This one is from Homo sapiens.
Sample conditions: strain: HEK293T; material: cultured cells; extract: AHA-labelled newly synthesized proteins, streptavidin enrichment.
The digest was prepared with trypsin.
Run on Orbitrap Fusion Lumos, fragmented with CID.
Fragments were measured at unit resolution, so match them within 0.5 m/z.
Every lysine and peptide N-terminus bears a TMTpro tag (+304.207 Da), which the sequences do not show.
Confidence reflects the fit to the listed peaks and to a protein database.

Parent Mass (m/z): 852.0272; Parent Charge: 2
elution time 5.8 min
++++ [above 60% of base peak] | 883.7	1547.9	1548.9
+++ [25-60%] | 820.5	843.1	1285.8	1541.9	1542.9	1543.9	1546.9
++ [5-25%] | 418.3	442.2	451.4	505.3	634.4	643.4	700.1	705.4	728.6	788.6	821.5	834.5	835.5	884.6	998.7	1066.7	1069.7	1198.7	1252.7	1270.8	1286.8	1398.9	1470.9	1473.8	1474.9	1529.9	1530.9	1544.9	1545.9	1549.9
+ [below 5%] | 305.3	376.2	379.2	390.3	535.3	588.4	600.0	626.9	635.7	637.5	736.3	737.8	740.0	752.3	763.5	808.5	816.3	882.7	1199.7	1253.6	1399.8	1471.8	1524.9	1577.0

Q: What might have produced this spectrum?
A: ISEADKK
Reliability: 99%
Next best: n/a

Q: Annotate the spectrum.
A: a1+ = 390.3; b1+ = 418.3; y1+ = 451.4; b2+ = 505.3; y5++ = 600.0; b6++ = 626.9; b3+ = 634.4; y6++ = 643.4; b4+ = 705.4; b5+ = 820.5; b5+ M+1 = 821.5; prec-H2O++ = 843.1; y2+ = 883.7; y2+ M+1 = 884.6; y3+ = 998.7; y4+ = 1069.7; y5+ = 1198.7; y5+ M+1 = 1199.7; b6+ = 1252.7; b6+ M+1 = 1253.6; y6+ = 1285.8; y6+ M+1 = 1286.8

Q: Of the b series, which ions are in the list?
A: b1, b2, b3, b4, b5 and b6.

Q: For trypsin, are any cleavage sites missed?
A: Cleavage was missed after K6, for a total of 1.

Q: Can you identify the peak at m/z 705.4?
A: m/z 705.4 is identified as b4+, representing the first 4 residues (ISEA), charge 1+.

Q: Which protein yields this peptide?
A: Heat shock 70 kDa protein 1A (HSPA1A, P0DMV8), residues 562 to 568.